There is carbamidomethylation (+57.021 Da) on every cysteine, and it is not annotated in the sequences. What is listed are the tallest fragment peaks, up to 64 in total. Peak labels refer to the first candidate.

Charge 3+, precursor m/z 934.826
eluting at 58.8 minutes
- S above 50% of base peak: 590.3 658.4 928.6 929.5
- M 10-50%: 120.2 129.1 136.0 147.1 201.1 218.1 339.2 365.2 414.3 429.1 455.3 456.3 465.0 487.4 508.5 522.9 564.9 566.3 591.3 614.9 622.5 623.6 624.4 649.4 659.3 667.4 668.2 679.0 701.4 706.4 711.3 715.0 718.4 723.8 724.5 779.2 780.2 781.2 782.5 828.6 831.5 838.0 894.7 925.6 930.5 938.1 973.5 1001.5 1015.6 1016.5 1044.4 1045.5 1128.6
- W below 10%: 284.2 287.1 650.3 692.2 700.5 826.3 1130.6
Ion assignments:
120.2  Imm-F
129.1  y1-H2O
147.1  y1
201.1  y2-NH3
218.1  y2
365.2  y3
455.3  b4
465.0  y8++
487.4  b8++
508.5  y9++
522.9  b9++
564.9  y10++
566.3  b10++
590.3  y5
591.3  y5 isotope
622.5  y11++
658.4  b12-H2O++
667.4  b12++
679.0  y12++
701.4  y6-NH3
715.0  b13-H2O++
718.4  y6
723.8  b13++
779.2  y14++
826.3  b7
831.5  y7
838.0  b15++
894.7  b16++
928.6  y8
929.5  y8 isotope
938.1  b17++
973.5  b8
1015.6  y9
1044.4  b9
1045.5  b9 isotope
1128.6  y10
Interpretation: ANLRPCNFASDSLLDLSPIKPQFAK
Conf.: high
Alternative assignments: nothing close
Elemental formula: C125H200N34O37S | Theoretical neutral mass: 2801.4534 Da | Intensity explained: 73% | Cleavages seen: 18 of 24 | Cleavage: one end was not made by the enzyme | Stretches of unproven order: A1-R4, P5-N7, P21-Q22

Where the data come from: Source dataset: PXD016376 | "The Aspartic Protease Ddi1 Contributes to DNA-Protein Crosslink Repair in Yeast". The sample was prepared from Saccharomyces cerevisiae. Enzyme used for proteolysis: trypsin. Fragmentation by HCD; spectra measured on Orbitrap Fusion. Fragment masses are of low resolution, good to about 0.5 m/z.